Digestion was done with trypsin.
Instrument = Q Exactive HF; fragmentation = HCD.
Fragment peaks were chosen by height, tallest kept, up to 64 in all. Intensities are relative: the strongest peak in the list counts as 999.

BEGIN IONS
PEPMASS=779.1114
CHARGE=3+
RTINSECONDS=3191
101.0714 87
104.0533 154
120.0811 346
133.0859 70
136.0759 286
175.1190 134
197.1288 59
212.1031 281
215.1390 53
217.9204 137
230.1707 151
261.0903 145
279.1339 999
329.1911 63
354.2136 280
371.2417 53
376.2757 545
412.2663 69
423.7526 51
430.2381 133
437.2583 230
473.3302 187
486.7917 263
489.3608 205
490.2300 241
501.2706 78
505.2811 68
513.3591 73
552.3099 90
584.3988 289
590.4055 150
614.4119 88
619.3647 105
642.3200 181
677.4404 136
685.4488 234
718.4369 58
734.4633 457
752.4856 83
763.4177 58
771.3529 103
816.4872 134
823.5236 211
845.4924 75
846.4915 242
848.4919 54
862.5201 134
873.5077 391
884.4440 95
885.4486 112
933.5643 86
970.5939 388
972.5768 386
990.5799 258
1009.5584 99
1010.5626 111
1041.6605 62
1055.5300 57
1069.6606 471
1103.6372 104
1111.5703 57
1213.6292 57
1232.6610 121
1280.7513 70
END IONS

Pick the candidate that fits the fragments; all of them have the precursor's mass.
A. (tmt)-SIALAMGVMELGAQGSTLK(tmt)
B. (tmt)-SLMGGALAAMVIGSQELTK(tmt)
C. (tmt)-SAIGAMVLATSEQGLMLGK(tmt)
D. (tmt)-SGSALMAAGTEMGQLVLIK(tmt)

Candidate A: (tmt)-SIALAMGVMELGAQGSTLK(tmt).

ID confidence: 0.99
Assigned peaks:
m/z 101.0714: Q immonium
m/z 104.0533: M immonium
m/z 230.1707: whole tag
m/z 376.2757: y1
m/z 473.3302: a3
m/z 486.7917: y8-H2O++
m/z 489.3608: y2
m/z 590.4055: y3
m/z 614.4119: b4
m/z 677.4404: y4
m/z 685.4488: b5
m/z 734.4633: y5
m/z 816.4872: b6
m/z 845.4924: y6-NH3
m/z 862.5201: y6
m/z 873.5077: b7
m/z 933.5643: y7
m/z 972.5768: b8
m/z 990.5799: y8
m/z 1232.6610: b10